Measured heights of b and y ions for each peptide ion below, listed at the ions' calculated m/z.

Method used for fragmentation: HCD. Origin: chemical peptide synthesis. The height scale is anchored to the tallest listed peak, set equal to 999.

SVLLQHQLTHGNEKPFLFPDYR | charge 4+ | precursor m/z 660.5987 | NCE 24
	187.108 / 276 <b(2)>
	275.635 / 70 <y(4)++>
	300.192 / 220 <b(3)>
	338.182 / 999 <y(2)>
	413.276 / 22 <b(4)>
	527.771 / 136 <y(8)++>
	540.604 / 63 <y(13)+++>
	550.262 / 307 <y(4)>
	579.325 / 35 <b(10)++>
	610.660 / 131 <b(16)+++>
	648.355 / 137 <b(17)+++>
	654.667 / 123 <y(16)+++>
	656.340 / 230 <y(10)++>
	664.857 / 22 <b(12)++>
	700.353 / 280 <y(17)+++>
	729.378 / 25 <b(13)++>
	741.872 / 116 <y(12)++>
	743.040 / 225 <y(18)+++>
	768.071 / 938 <b(20)+++>
	780.734 / 452 <y(19)+++>
	793.426 / 108 <b(14)++>
	810.402 / 177 <y(13)++>
	810.414 / 177 <y(6)>
	818.429 / 837 <y(20)+++>
	822.425 / 27 <b(21)+++>
	860.926 / 33 <y(14)++>
	917.468 / 25 <y(15)++>
	972.029 / 98 <b(17)++>
	981.497 / 29 <y(16)++>
	1020.584 / 24 <b(9)>
	1045.563 / 60 <b(18)++>
	1050.026 / 25 <y(17)++>
	1054.536 / 152 <y(8)>

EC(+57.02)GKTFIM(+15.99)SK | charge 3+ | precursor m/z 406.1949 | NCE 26
	147.113 / 259 <y(1)>
	234.145 / 255 <y(2)>
	247.636 / 94 <y(4)++>
	321.170 / 92 <y(5)++>
	381.180 / 792 <y(3)>
	435.741 / 41 <y(7)++>
	464.252 / 501 <y(8)++>
	494.264 / 999 <y(4)>
	544.267 / 245 <y(9)++>
	641.333 / 322 <y(5)>
	742.380 / 415 <y(6)>

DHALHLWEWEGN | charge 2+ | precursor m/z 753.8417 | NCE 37
	133.061 / 777 <y(1)>
	190.082 / 320 <y(2)>
	253.093 / 931 <b(2)>
	319.125 / 75 <y(3)>
	324.130 / 888 <b(3)>
	344.182 / 76 <b(6)++>
	437.214 / 842 <b(4)>
	437.222 / 842 <b(7)++>
	501.743 / 331 <b(8)++>
	505.204 / 40 <y(4)>
	574.273 / 999 <b(5)>
	594.783 / 36 <b(9)++>
	687.357 / 813 <b(6)>
	873.437 / 244 <b(7)>
	1002.479 / 408 <b(8)>
	1188.558 / 46 <b(9)>

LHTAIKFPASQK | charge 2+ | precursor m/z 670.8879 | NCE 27
	147.113 / 72 <y(1)>
	251.150 / 999 <b(2)>
	275.171 / 46 <y(2)>
	352.198 / 237 <b(3)>
	362.203 / 67 <y(3)>
	423.235 / 138 <b(4)>
	433.241 / 20 <y(4)>
	530.293 / 378 <y(5)>
	536.319 / 168 <b(5)>
	545.816 / 193 <y(10)++>
	597.835 / 77 <b(11)++>
	614.346 / 423 <y(11)++>
	664.414 / 47 <b(6)>
	677.362 / 300 <y(6)>
	805.457 / 266 <y(7)>
	811.482 / 78 <b(7)>
	918.541 / 176 <y(8)>
	979.572 / 25 <b(9)>
	989.578 / 302 <y(9)>
	1066.604 / 20 <b(10)>
	1090.625 / 819 <y(10)>
	1194.663 / 42 <b(11)>

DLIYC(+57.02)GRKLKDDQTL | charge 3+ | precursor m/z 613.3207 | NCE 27
	132.102 / 95 <y(1)>
	229.118 / 458 <b(2)>
	233.150 / 97 <y(2)>
	342.202 / 91 <b(3)>
	361.208 / 30 <y(3)>
	476.235 / 7 <y(4)>
	503.761 / 4 <b(8)++>
	505.266 / 11 <b(4)>
	558.822 / 6 <y(9)++>
	560.303 / 27 <b(9)++>
	587.333 / 34 <y(10)++>
	667.348 / 155 <y(11)++>
	681.864 / 13 <b(11)++>
	719.357 / 21 <y(6)>
	739.377 / 49 <b(12)++>
	748.880 / 999 <y(12)++>
	803.406 / 125 <b(13)++>
	805.422 / 881 <y(13)++>
	832.441 / 21 <y(7)>
	853.930 / 122 <b(14)++>
	861.964 / 9 <y(14)++>

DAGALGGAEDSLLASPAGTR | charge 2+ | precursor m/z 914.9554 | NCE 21
	175.119 / 45 <y(1)>
	187.071 / 13 <b(2)>
	244.093 / 98 <b(3)>
	276.167 / 24 <y(2)>
	315.130 / 467 <b(4)>
	333.188 / 102 <y(3)>
	404.225 / 21 <y(4)>
	428.214 / 387 <b(5)>
	485.235 / 162 <b(6)>
	501.278 / 810 <y(5)>
	542.257 / 89 <b(7)>
	588.310 / 999 <y(6)>
	613.294 / 185 <b(8)>
	659.347 / 599 <y(7)>
	672.841 / 4 <y(14)++>
	701.352 / 43 <y(15)++>
	742.337 / 127 <b(9)>
	757.894 / 269 <y(16)++>
	772.431 / 374 <y(8)>
	793.413 / 47 <y(17)++>
	821.923 / 105 <y(18)++>
	857.364 / 82 <b(10)>
	885.515 / 97 <y(9)>
	944.396 / 65 <b(11)>
	972.547 / 130 <y(10)>
	1057.480 / 136 <b(12)>
	1087.574 / 183 <y(11)>
	1170.564 / 215 <b(13)>
	1216.617 / 234 <y(12)>
	1241.601 / 283 <b(14)>
	1287.654 / 94 <y(13)>
	1328.633 / 187 <b(15)>
	1344.675 / 191 <y(14)>
	1401.697 / 549 <y(15)>
	1496.723 / 21 <b(17)>
	1514.781 / 89 <y(16)>
	1553.744 / 6 <b(18)>
	1585.818 / 4 <y(17)>
	1654.792 / 7 <b(19)>